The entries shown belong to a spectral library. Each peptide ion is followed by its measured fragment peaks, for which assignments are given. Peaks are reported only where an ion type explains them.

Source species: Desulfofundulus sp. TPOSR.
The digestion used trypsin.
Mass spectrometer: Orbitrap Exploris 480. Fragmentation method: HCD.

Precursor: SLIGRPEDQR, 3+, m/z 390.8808
112.087 3 imm R-17
157.109 1 y1-18
158.093 3 y1-17
171.114 1 internal IG
173.129 95 a2
175.120 20 y1
201.124 15 b2
214.131 2 internal GR
285.168 3 y2-18
286.154 3 y2-17
303.179 72 y2
322.655 3 y5(2+)
327.215 6 internal IGR
342.134 2 internal PED
400.705 1 y6(2+)
418.202 1 y3
429.217 35 y7(2+)
440.225 1 internal GRPE
477.245 4 y8-17(2+)
485.759 100 y8(2+)
542.297 5 y9(2+)
644.302 12 y5
840.405 4 y7-17
Posterior probability: 99%